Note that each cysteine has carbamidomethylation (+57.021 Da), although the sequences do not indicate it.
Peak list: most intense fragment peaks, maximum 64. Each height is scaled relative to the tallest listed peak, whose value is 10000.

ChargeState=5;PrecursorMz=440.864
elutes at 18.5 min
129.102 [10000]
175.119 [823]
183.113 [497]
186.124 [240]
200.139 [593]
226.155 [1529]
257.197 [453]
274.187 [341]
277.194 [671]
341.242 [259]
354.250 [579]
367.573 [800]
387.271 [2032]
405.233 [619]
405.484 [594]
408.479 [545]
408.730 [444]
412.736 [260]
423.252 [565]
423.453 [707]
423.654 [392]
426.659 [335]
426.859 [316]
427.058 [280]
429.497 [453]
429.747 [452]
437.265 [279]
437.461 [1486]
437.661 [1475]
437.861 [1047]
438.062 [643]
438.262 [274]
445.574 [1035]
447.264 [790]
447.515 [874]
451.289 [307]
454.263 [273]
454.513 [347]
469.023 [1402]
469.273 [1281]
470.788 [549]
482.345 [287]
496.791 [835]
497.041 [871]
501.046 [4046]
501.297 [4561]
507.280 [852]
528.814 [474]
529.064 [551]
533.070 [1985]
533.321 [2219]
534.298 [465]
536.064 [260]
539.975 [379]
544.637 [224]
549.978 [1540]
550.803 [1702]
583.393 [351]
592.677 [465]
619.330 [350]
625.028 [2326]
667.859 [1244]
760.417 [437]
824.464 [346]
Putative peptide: AKKPKKGKPHCSRNPVLVR
How sure: 0.99
Modifications: only the fixed ones
Chemical formula: C96H170N34O23S
Theoretical neutral mass: 2199.2899 Da
Bonds covered: 14 of 18
From protein: Large ribosomal subunit protein eL6 (RPL6, Q02878)
Location: 34-52
Order not fixed by the main ion series: G7-K8, S12-N14, P15-V16
Annotation: 175.119 y(1), 274.187 y(2), 387.271 y(3), 583.393 y(5), 470.788 y(8)^2+, 550.803 y(9)^2+, 619.330 y(10)^2+, 667.859 y(11)^2+, 445.574 y(11)^3+, 760.417 y(13)^2+, 507.280 y(13)^3+, 824.464 y(14)^2+, 549.978 y(14)^3+, 592.677 y(15)^3+, 625.028 y(16)^3+, 426.659 y(18)^5+, 200.139 b(2), 277.194 b(5)^2+, 341.242 b(6)^2+, 367.573 b(10)^3+, 539.975 b(14)^3+, 183.113 b(2)-17, 437.265 p-18^5+, 437.461 p-17^5+, 354.250 KKP internal, 482.345 KKPK internal, 426.859 y(18)^5+ iso1, 427.058 y(18)^5+ iso2, 437.661 p-17^5+ iso1, 437.861 p-17^5+ iso2, 438.062 p-17^5+ iso3

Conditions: Organism(s): Homo sapiens. The sample: strain: K562; material: cytoplasmic fraction; extract: total protein; method: nanoLC-MS/MS Q Exactive Plus, data-dependent; fraction: unfractionated. The digesting enzyme was trypsin. The spectra were recorded with HCD fragmentation.